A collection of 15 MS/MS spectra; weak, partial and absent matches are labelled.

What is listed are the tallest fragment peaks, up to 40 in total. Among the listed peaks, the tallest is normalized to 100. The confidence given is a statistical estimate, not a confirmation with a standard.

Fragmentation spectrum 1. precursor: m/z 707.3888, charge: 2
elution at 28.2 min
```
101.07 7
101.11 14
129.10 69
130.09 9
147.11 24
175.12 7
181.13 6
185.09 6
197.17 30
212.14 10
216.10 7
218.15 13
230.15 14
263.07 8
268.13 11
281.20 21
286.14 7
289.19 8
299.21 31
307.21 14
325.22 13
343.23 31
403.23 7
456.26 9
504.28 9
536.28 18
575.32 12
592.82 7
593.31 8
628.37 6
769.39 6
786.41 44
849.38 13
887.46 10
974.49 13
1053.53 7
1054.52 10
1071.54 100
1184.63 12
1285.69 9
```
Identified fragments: 147.11 (y1+ +K); 218.15 (y2+ +A); 289.19 (y3+ +A); 403.23 (y4+ +N); 504.28 (y5+ +T); 575.32 (y6+ +A); 786.41 (y8+ +PN); 887.46 (y9+ +T); 974.49 (y10+ +S); 1071.54 (y11+ +P); 536.28 (y11++); 1184.63 (y12+ +L); 592.82 (y12++); 1285.69 (y13+ +T); 230.15 (b2+ +KT); 343.23 (b3+ +L); 628.37 (b6+ +PST); 129.10 (y1-H2O+); 130.09 (y1-NH3+); 769.39 (y8-NH3+); 1053.53 (y11-H2O+); 1054.52 (y11-NH3+); 212.14 (b2-H2O+); 325.22 (b3-H2O+); 101.11 (a1+); 185.09 (int. PS); 216.10 (int. TN); 268.13 (int. PST-H2O); 286.14 (int. PST); 593.31 (y12++ 13C)
First choice: KTLPSTPNATNAAK
Match confidence: near certain, 99%
Explained intensity: 78%
Bonds covered: 12 of 13

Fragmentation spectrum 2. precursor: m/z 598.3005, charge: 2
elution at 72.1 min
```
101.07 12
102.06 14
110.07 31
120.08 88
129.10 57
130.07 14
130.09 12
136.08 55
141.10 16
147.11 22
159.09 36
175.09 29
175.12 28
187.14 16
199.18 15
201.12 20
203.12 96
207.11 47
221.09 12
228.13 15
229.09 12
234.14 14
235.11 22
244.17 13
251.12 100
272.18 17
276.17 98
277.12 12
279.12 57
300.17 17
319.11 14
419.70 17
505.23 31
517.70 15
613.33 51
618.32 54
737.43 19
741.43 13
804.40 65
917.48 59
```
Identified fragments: 175.12 (y1+ +R); 276.17 (y2+ +T); 505.23 (y4+ +ND); 618.32 (y5+ +L); 804.40 (y6+ +W); 917.48 (y7+ +L); 279.12 (b2+ +FM); 251.12 (a2+); 228.13 (int. LN); 272.18 (int. LW-CO); 300.17 (int. LW); 120.08 (imm(F)); 159.09 (imm(W))
First choice: FMLWLNDTR
Match confidence: near certain, 99%
Explained intensity: 50%
Bonds covered: 6 of 8

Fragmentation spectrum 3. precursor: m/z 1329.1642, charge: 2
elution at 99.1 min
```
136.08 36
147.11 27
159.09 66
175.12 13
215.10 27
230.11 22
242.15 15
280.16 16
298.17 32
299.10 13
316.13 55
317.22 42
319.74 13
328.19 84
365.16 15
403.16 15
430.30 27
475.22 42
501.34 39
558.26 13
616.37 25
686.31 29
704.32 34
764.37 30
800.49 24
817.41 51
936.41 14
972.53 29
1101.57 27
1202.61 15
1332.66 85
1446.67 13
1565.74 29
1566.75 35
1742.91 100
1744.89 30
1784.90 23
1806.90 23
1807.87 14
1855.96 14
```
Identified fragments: 147.11 (y1+ +K); 317.22 (y3+ +GL); 430.30 (y4+ +L); 501.34 (y5+ +A); 616.37 (y6+ +D); 800.49 (y8+ +AL); 972.53 (y10+ +GD); 1101.57 (y11+ +E); 1202.61 (y12+ +T); 1806.90 (y17+); 316.13 (b2+ +WE); 403.16 (b3+ +S); 242.15 (int. ALG); 136.08 (imm(Y)); 159.09 (imm(W))
First choice: WESYLGLLQAEYTEGDALDALGLK with an M+2 precursor
Match confidence: near certain, 98%
Explained intensity: 37%
Bonds covered: 12 of 23

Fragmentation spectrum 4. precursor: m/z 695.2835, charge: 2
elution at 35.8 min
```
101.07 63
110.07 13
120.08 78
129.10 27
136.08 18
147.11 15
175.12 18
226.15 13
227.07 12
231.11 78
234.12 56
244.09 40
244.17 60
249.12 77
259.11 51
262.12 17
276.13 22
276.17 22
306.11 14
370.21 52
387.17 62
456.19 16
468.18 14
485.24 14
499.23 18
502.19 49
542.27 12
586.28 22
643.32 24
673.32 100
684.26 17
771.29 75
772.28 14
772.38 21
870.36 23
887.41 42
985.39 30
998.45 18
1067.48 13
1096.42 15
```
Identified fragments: 147.11 (y1+ +K); 244.17 (y2+ +P); 468.18 (y4+ +GS(ph)); 684.26 (y6+ +TD); 771.29 (y7+ +S); 870.36 (y8+ +V); 985.39 (y9+ +D); 129.10 (y1-H2O+); 226.15 (y2-H2O+); 370.21 (y4-H3PO4+); 485.24 (y5-H3PO4+); 586.28 (y6-H3PO4+); 673.32 (y7-H3PO4+); 772.38 (y8-H3PO4+); 887.41 (y9-H3PO4+); 1096.42 (y10-NH3+); 259.11 (b2-H2O+); 387.17 (b3-H2O+); 502.19 (b4-H2O+); 249.12 (a2+); 244.09 (int. QD); 276.13 (int. FQ); 101.07 (imm(Q)); 120.08 (imm(F))
First choice: EFQDVSTDGS(ph)PK
Match confidence: near certain, 98%
Explained intensity: 73%
Bonds covered: 7 of 11

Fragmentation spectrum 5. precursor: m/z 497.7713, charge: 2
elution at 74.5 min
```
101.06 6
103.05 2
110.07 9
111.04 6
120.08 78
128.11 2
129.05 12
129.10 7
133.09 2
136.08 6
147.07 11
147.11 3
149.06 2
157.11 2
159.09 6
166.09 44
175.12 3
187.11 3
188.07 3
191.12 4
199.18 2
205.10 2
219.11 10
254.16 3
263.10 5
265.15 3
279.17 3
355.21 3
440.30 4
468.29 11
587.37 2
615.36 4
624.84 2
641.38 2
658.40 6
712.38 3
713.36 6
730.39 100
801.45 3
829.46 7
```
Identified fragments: 166.09 (y1+ +F); 265.15 (y2+ +V); 254.16 (b2+ +RP); 355.21 (b3+ +T); 468.29 (b4+ +I); 615.36 (b5+ +F); 730.39 (b6+ +D); 829.46 (b7+ +V); 712.38 (b6-H2O+); 713.36 (b6-NH3+); 440.30 (a4+); 263.10 (int. FD); 120.08 (imm(F))
First choice: RPTIFDVF
Match confidence: near certain, 99%
Explained intensity: 69%
Bonds covered: 6 of 7

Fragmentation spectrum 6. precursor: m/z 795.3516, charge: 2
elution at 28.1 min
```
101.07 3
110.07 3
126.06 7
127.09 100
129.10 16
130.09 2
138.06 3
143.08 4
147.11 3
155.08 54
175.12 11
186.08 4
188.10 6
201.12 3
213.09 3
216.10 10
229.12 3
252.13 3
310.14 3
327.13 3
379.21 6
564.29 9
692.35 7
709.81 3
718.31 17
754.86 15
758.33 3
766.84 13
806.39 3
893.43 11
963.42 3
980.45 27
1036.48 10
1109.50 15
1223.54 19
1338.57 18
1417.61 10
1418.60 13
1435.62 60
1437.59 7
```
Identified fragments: 175.12 (y1+ +R); 379.21 (y3+ +GF); 564.29 (y5+ +GQ); 692.35 (y6+ +Q); 806.39 (y7+ +N); 893.43 (y8+ +S); 980.45 (y9+ +S); 1109.50 (y10+ +E); 1223.54 (y11+ +N); 1338.57 (y12+ +N(deam)); 1435.62 (y13+ +P); 718.31 (y13++); 766.84 (y14++ +P); 155.08 (b2+ +GP); 252.13 (b3+ +P); 1417.61 (y13-H2O+); 1418.60 (y13-NH3+); 709.81 (y13-NH3++); 758.33 (y14-NH3++); 127.09 (a2+); 213.09 (int. PN(deam)); 310.14 (int. PPN(deam)); 327.13 (int. PN(deam)N); 101.07 (imm(Q))
First choice: GPPN(deam)NESSNQGQGFR
Match confidence: near certain, 98%
Explained intensity: 81%
Bonds covered: 12 of 14

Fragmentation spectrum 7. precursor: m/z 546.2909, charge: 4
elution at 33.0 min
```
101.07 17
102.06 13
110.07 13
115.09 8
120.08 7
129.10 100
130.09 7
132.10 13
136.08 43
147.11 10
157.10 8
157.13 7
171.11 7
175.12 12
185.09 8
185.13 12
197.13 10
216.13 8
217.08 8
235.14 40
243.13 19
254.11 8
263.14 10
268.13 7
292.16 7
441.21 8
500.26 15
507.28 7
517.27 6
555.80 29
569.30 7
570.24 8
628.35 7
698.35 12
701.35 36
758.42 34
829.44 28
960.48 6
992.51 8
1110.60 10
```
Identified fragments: 175.12 (y1+ +R); 500.26 (y4+ +PNN); 628.35 (y5+ +K); 507.28 (y10++); 1110.60 (y11+ +P); 555.80 (y11++); 216.13 (b2+ +SK); 157.10 (b3++ +P)
First choice: SKPSTPTPSSVPSAGAVKPNNR with an M+3 precursor
Match confidence: very likely, 85%
Explained intensity: 15%
Bonds covered: 7 of 21

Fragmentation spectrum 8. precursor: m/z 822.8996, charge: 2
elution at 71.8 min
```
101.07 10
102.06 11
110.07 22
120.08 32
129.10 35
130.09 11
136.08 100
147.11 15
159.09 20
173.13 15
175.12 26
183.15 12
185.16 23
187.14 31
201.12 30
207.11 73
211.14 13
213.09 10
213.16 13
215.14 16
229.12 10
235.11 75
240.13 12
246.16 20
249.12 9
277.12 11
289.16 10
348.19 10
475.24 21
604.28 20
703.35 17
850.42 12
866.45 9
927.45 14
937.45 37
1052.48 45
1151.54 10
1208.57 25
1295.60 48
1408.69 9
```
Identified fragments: 175.12 (y1+ +R); 289.16 (y2+ +N); 475.24 (y3+ +W); 604.28 (y4+ +E); 703.35 (y5+ +V); 850.42 (y6+ +F); 937.45 (y7+ +S); 1052.48 (y8+ +D); 1151.54 (y9+ +V); 1208.57 (y10+ +G); 1295.60 (y11+ +S); 1408.69 (y12+ +L); 235.11 (b2+ +AY); 348.19 (b3+ +L); 207.11 (a2+); 173.13 (int. LS-CO); 201.12 (int. LS); 229.12 (int. VE); 102.06 (imm(E)); 120.08 (imm(F)); 136.08 (imm(Y)); 159.09 (imm(W))
First choice: AYLSGVDSFVEWNR with an M+2 precursor
Match confidence: near certain, 99%
Explained intensity: 70%
Bonds covered: 12 of 13

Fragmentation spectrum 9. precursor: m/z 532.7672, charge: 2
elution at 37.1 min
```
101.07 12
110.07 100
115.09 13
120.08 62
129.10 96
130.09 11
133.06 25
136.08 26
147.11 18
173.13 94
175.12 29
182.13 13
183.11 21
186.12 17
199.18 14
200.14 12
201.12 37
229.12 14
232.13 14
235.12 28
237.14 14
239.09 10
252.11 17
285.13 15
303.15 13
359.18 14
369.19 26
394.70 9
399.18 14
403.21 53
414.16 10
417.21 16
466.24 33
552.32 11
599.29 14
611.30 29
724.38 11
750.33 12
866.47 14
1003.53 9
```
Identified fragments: 133.06 (y1+ +N); 232.13 (y2+ +V); 369.19 (y3+ +H); 466.24 (y4+ +P); 359.18 (y6++ +HN); 201.12 (b2+ +SL); 599.29 (b5+ +FHN); 417.21 (b7++ +PH); 183.11 (b2-H2O+); 173.13 (a2+); 235.12 (int. PH); 237.14 (int. HV); 252.11 (int. HN); 285.13 (int. FH); 399.18 (int. FHN); 110.07 (imm(H)); 120.08 (imm(F))
First choice: SLFHNPHVN
Match confidence: near certain, 99%
Explained intensity: 54%
Bonds covered: 6 of 8

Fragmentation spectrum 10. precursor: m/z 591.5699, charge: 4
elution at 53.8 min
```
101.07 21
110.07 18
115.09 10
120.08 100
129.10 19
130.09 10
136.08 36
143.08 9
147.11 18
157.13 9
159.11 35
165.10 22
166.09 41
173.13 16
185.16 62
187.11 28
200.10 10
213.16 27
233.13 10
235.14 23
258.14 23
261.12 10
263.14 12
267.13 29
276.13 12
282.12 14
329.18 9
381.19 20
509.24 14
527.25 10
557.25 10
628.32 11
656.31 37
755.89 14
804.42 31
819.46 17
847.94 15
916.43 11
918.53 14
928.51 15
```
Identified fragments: 147.11 (y1+ +K); 928.51 (y8+); 755.89 (y14++); 804.42 (y15++ +P); 847.94 (y16++ +S); 213.16 (b2+ +IV); 129.10 (y1-H2O+); 130.09 (y1-NH3+); 185.16 (a2+); 258.14 (int. SVA); 329.18 (int. SVAA); 101.07 (imm(Q)); 110.07 (imm(H))
First choice: IVSVAAQSPSSSAHLHTLETSLK
Match confidence: toss-up, 40%

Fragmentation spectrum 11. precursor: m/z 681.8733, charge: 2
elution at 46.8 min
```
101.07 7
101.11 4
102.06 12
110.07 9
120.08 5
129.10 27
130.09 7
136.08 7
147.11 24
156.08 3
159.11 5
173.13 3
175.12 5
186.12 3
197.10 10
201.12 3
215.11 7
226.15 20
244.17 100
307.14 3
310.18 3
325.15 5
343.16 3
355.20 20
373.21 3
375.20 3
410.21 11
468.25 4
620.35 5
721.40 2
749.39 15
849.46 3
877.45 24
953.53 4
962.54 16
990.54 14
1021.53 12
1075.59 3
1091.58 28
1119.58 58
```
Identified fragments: 147.11 (y1+ +K); 244.17 (y2+ +P); 373.21 (y3+ +E); 953.53 (y8+); 410.21 (b4+); 620.35 (b6+ +PL); 749.39 (b7+ +E); 375.20 (b7++); 877.45 (b8+ +Q); 990.54 (b9+ +I); 1119.58 (b10+ +E); 129.10 (y1-H2O+); 130.09 (y1-NH3+); 226.15 (y2-H2O+); 355.20 (y3-H2O+); 721.40 (a7+); 849.46 (a8+); 962.54 (a9+); 1091.58 (a10+); 468.25 (int. PLEQ); 101.07 (imm(Q)); 101.11 (imm(K)); 102.06 (imm(E))
First choice: VN(-nh3)GRPLEQIEPK
Match confidence: likely, 70%

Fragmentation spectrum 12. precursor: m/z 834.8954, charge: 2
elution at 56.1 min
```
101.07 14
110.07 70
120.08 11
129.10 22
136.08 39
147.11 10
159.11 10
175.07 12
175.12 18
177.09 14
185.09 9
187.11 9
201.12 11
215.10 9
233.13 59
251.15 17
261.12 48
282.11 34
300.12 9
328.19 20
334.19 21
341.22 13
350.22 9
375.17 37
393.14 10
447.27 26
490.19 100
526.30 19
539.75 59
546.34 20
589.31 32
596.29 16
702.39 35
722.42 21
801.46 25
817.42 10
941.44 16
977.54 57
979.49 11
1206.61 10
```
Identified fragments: 177.09 (y2+ +TG); 526.30 (y5+ +HIV); 722.42 (y7+ +PV); 977.54 (y10+ +PSA); 1206.61 (y12+ +ND); 300.12 (b3+ +DSP); 282.11 (b3-H2O+); 175.07 (a2+); 334.19 (int. PVH); 350.22 (int. VHI); 375.17 (int. PYN); 393.14 (int. YND); 447.27 (int. PVHI); 490.19 (int. PYND); 546.34 (int. PVHIV); 589.31 (int. PSAPVH); 110.07 (imm(H)); 136.08 (imm(Y))
First choice: DSPYNDPSAPVHIVTG
Match confidence: very likely, 90%
Explained intensity: 54%
Bonds covered: 6 of 15

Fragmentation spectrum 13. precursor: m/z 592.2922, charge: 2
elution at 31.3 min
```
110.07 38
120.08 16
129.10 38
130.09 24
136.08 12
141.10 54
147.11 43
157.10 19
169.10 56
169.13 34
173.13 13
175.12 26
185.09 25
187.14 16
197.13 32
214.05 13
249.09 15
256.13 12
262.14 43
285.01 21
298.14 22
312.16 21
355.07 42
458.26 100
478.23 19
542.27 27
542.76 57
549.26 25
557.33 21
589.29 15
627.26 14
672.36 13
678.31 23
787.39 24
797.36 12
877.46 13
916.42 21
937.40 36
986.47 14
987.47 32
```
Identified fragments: 147.11 (y1+ +K); 262.14 (y2+ +D); 458.26 (y4+ +PV); 557.33 (y5+ +V); 672.36 (y6+ +D); 787.39 (y7+ +N(deam)); 916.42 (y8+ +E); 987.47 (y9+ +A); 542.76 (y10++ +P); 197.13 (b2+ +VP); 627.26 (b6+); 129.10 (y1-H2O+); 130.09 (y1-NH3+); 169.13 (a2+); 141.10 (int. PA-CO); 169.10 (int. PA); 298.14 (int. PAE); 312.16 (int. DVP)
First choice: VPAEN(deam)DVPVDK
Match confidence: very likely, 90%
Explained intensity: 59%
Bonds covered: 9 of 10

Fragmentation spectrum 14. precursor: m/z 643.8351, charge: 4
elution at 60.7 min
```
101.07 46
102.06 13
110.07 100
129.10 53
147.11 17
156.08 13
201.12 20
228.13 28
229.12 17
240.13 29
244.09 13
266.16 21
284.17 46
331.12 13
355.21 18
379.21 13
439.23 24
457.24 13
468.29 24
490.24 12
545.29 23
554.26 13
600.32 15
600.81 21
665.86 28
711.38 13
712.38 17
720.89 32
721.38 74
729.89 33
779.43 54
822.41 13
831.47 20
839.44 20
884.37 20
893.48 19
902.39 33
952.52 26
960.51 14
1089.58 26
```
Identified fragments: 147.11 (y1+ +K); 284.17 (y2+ +H); 355.21 (y3+ +A); 468.29 (y4+ +L); 711.38 (y6+ +QD); 839.44 (y7+ +Q); 952.52 (y8+ +L); 1089.58 (y9+ +H); 545.29 (y9++); 665.86 (y11++ +LQ); 729.89 (y12++ +Q); 779.43 (y13++ +V); 893.48 (y15++ +DL); 457.24 (b4+); 902.39 (b8+); 129.10 (y1-H2O+); 266.16 (y2-H2O+); 822.41 (y7-NH3+); 600.32 (y10-H2O++); 600.81 (y10-NH3++); 720.89 (y12-H2O++); 721.38 (y12-NH3++); 240.13 (b2-H2O+); 439.23 (b4-H2O+); 554.26 (b5-H2O+); 884.37 (b8-H2O+); 102.06 (a1+); 201.12 (int. DL-CO); 228.13 (int. VQ); 229.12 (int. DL); 244.09 (int. QD); 331.12 (int. N(deam)SQ); 379.21 (int. LQH); 101.07 (imm(Q)); 110.07 (imm(H))
First choice: EKQAN(deam)SQDLVQLQHLQQDLAHK
Match confidence: very likely, 90%
Explained intensity: 93%
Bonds covered: 14 of 21

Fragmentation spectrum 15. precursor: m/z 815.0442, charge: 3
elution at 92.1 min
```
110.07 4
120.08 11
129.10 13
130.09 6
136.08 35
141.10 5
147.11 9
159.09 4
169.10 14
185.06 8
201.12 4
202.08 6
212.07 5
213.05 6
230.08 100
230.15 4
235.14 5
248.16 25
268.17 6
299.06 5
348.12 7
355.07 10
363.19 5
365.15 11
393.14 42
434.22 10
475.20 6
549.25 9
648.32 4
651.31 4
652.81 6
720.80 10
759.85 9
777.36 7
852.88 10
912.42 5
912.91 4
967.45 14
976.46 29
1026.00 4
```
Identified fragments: 147.11 (y1+ +K); 248.16 (y2+ +T); 363.19 (y3+ +D); 434.22 (y4+ +A); 549.25 (y5+ +D); 648.32 (y6+ +V); 777.36 (y7+ +E); 976.46 (y18++); 1026.00 (y19++ +V); 230.08 (b2+ +DN); 393.14 (b3+ +Y); 129.10 (y1-H2O+); 130.09 (y1-NH3+); 230.15 (y2-H2O+); 967.45 (y18-H2O++); 212.07 (b2-H2O+); 213.05 (b2-NH3+); 202.08 (a2+); 365.15 (a3+); 141.10 (int. PA-CO); 169.10 (int. PA); 268.17 (int. VPA); 136.08 (imm(Y))
First choice: DNYVPAVSALEQDIIEVDADTK with a calcium ion in place of two protons (+37.947 Da); the site is not settled
Match confidence: toss-up, 40%

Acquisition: Sample species: Drosophila melanogaster. The digestion used trypsin. Tandem mass spectra were obtained on Q Exactive by means of HCD fragmentation.